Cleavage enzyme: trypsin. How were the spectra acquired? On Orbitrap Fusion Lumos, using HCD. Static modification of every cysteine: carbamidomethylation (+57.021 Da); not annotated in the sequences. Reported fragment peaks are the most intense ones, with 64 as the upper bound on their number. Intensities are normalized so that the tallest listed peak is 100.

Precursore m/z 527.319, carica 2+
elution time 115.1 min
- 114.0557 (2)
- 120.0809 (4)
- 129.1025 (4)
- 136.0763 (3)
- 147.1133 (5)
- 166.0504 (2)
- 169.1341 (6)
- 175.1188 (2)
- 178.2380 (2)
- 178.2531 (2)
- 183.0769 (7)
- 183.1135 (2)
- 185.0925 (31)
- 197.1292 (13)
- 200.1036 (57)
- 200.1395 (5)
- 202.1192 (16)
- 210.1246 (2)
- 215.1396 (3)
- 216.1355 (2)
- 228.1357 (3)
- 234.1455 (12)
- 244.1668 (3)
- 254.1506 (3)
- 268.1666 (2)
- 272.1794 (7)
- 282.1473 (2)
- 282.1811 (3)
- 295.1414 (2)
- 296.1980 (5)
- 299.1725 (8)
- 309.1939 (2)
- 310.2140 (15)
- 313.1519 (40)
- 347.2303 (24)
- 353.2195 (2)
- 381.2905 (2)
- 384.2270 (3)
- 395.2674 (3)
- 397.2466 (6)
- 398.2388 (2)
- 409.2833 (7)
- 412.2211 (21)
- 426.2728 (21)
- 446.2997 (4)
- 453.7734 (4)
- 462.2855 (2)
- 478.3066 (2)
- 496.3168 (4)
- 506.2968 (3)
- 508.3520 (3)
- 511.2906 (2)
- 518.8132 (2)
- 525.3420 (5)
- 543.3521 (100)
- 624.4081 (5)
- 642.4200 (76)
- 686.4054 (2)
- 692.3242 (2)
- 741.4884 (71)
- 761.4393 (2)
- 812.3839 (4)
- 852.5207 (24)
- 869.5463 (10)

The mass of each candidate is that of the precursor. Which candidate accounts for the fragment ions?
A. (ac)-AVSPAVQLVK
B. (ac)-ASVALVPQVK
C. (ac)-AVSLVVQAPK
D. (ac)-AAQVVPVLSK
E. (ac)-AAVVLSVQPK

D, sequence (ac)-AAQVVPVLSK. Matched fragment ions of the b and y series: 2 for A, 2 for B, 3 for C, 14 for D and 6 for E.

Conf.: very strong, 99%
Fragment matches: 114.0557 b1, 129.1025 y1-H2O, 147.1133 y1, 169.1341 int VP-CO, 185.0925 b2, 197.1292 int VP, 200.1036 int AQ, 200.1395 int QV-CO, 216.1355 y2-H2O, 228.1357 int QV, 234.1455 y2, 272.1794 y5^2, 295.1414 b3-H2O, 296.1980 int VVP, 299.1725 int AQV, 310.2140 int PVL, 313.1519 b3, 347.2303 y3, 384.2270 a4, 395.2674 int VVPV, 397.2466 int PVLS, 398.2388 int AQVV, 409.2833 int VPVL, 412.2211 b4, 426.2728 y8-H2O^2, 446.2997 y4, 462.2855 y9-NH3^2, 511.2906 b5, 525.3420 y5-H2O, 543.3521 y5, 624.4081 y6-H2O, 642.4200 y6, 741.4884 y7, 852.5207 y8-NH3, 869.5463 y8